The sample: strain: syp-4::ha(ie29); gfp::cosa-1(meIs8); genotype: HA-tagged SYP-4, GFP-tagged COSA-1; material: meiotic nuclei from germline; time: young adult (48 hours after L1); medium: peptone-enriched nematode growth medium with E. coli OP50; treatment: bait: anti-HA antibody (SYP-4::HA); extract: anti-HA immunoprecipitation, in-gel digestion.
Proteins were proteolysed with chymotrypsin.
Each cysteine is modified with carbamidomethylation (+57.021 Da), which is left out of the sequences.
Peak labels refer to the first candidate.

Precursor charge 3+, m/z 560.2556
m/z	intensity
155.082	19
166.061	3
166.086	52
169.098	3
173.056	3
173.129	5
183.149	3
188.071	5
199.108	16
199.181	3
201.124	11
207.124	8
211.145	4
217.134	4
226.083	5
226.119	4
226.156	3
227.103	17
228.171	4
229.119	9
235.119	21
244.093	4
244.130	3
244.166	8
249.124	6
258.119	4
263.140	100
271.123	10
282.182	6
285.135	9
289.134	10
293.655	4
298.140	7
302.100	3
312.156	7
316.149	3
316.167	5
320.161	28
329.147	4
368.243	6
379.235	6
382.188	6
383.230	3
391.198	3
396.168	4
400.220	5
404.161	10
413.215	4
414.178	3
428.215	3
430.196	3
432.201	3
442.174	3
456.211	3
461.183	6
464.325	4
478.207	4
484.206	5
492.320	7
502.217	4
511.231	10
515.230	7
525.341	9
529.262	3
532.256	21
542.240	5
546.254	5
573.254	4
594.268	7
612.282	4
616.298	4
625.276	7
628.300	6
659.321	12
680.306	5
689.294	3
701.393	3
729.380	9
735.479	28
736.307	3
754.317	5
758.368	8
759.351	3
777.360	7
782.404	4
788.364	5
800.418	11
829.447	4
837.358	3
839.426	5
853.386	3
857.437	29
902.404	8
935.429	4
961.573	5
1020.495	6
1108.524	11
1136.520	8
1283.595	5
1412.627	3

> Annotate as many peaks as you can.
166.086 is y1; 680.306 is y5; 777.360 is y6; 289.134 is b2; 404.161 is b3; 461.183 is b4; 659.321 is b6; 788.364 is b7; 902.404 is b8; 1136.520 is b10; 1283.595 is b11; 1412.627 is b12; 249.124 is y2-H2O; 759.351 is y6-H2O; 502.217 is y8-NH3²⁺; 271.123 is b2-H2O; 542.240 is b5-H2O; 1108.524 is a10

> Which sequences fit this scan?
1) CKDGVVENPHFETF	confident, 99%

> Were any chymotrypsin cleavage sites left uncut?
The sequence shows 1: after F11.